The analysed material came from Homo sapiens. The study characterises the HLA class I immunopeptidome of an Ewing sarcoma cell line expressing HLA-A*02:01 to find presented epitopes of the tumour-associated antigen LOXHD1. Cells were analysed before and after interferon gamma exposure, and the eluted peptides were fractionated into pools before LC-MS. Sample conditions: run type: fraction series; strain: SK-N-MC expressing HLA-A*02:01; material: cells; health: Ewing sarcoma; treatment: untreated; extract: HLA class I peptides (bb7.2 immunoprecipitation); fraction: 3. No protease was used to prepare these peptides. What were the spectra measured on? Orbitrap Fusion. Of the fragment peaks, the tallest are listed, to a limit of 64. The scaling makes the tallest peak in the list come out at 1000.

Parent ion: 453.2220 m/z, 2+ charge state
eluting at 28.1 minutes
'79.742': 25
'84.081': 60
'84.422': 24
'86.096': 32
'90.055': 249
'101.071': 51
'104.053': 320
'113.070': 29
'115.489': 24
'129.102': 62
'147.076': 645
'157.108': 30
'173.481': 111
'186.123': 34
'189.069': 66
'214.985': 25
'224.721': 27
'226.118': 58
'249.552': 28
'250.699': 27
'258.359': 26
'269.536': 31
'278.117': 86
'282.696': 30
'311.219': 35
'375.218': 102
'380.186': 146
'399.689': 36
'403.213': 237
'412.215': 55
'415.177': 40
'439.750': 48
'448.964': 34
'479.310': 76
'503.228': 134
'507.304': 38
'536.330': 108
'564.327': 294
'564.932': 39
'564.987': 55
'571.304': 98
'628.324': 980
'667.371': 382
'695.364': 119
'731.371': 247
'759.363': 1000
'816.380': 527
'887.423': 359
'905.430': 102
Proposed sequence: RM[Oxidation]VPAGMGA
P(correct): 99%
Monoisotopic mass: 904.4259 Da | Mass error: +3.9 ppm | Protein: Heterogeneous nuclear ribonucleoprotein M (HNRNPM, P52272) | Organism: Homo sapiens | Order not shown by the fragments: R1-V3, P4-A5
Ions assigned:
90.055 y1
104.053 imm. M
147.076 y2
189.069 internal-GM
226.118 internal-PAG
278.117 y3
375.218 a3
380.186 b7^2
399.689 b8-H2O^2
403.213 b3
503.228 y6
507.304 b5-CH4SO
564.327 b6-CH4SO
571.304 b5
628.324 b6
695.364 b7-CH4SO
731.371 a7
759.363 b7
816.380 b8
905.430 precursor